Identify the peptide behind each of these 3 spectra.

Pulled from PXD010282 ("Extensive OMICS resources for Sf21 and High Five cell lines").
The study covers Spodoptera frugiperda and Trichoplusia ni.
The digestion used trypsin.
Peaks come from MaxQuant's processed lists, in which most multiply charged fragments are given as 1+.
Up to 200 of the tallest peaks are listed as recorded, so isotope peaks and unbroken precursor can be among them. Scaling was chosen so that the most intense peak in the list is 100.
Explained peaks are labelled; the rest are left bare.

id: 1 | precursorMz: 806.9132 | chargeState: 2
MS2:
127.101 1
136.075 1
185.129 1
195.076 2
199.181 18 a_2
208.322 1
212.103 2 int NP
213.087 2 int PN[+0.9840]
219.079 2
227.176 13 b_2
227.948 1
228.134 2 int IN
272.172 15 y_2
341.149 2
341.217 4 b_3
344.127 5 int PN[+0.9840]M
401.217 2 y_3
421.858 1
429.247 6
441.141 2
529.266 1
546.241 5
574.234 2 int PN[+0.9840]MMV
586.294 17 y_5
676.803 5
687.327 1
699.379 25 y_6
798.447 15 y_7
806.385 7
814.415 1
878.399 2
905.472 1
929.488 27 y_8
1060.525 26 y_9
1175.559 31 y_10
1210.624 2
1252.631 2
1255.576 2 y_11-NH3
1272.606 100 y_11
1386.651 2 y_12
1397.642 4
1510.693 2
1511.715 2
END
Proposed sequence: LINPN[+0.9840]MMVLGQEPR
Match confidence: almost certain
Not ruled out: n/a
Matched intensity: 85%; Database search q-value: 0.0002; Protein match: 26S proteasome non-ATPase regulatory subunit 14 (LOC118281829, A0A2H1VXS1)

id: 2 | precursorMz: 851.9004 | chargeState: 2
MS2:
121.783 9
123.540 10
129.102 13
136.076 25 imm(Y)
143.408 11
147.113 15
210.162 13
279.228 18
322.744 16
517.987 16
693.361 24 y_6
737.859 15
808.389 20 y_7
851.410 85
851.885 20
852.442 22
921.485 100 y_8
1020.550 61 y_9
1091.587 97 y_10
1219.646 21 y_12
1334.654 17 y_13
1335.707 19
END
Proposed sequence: YGM[+15.9949]DGAAVLDNVAYAR picked at isotope +1
Match confidence: highly likely
Not ruled out: n/a
Matched intensity: 57%; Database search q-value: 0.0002

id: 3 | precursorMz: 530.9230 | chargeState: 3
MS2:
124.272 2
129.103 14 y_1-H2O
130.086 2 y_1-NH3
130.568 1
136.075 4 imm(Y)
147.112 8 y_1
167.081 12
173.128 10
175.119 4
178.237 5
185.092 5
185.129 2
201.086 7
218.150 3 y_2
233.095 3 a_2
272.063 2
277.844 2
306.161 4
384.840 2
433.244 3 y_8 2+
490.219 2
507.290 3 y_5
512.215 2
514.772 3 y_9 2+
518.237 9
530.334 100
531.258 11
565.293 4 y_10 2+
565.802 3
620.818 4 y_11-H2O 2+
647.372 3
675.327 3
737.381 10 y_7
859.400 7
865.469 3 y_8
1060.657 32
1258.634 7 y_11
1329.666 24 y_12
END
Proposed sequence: EMAETYKTEAFAAK picked at isotope +1
Match confidence: almost certain
Not ruled out: n/a
Matched intensity: 29%; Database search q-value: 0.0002; Protein match: Shootin-1-like (LOC113494772, A0A7E5VL72)